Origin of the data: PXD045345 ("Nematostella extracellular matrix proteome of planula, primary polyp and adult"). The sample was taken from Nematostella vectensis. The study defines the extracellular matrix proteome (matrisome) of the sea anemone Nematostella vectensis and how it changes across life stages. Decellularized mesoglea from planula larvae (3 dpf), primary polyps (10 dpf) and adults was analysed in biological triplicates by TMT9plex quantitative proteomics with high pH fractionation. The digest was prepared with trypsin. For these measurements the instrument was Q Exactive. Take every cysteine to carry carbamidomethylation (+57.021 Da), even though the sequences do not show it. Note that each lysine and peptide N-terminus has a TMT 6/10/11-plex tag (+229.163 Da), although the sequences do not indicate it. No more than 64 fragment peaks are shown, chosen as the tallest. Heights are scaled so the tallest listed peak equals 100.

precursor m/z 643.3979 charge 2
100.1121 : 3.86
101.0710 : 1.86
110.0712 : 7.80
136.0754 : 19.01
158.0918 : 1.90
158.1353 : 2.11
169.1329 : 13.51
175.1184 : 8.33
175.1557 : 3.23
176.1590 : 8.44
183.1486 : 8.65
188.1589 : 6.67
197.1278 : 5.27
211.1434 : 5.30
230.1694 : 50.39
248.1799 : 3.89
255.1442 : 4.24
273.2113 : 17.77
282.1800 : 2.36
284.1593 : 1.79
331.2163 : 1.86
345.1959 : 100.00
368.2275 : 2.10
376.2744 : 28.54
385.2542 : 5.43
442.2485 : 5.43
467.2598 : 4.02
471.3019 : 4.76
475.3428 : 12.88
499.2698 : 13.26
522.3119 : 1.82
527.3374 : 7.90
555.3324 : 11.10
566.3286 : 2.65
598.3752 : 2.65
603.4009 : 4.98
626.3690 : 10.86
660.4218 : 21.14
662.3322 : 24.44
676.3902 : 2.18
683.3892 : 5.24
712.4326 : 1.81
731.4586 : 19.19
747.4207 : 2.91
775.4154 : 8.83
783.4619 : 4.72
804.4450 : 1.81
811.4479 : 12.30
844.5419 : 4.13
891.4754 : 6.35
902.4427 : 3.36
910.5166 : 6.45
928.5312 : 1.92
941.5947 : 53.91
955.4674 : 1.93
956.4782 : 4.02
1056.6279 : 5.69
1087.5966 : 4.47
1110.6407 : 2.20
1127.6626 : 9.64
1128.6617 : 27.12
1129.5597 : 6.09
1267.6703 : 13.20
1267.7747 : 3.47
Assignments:
- Imm-Q, 101.0710
- internal PL-CO, 183.1486
- internal PL, 211.1434
- whole tag, 230.1694
- internal PLA, 282.1800
- b1, 345.1959
- y1, 376.2744
- b2, 442.2485
- internal PLAGQ, 467.2598
- y7^2, 471.3019
- y2, 475.3428
- a3, 527.3374
- b3, 555.3324
- internal PLAGQV, 566.3286
- a4, 598.3752
- y3, 603.4009
- b4, 626.3690
- y4, 660.4218
- b5, 683.3892
- y5, 731.4586
- b6, 811.4479
- y6, 844.5419
- b7, 910.5166
- y7, 941.5947
Candidate: DPLAGQVK
Confidence: 99%
Runners-up: none
Precursor mass error: +0.4 ppm
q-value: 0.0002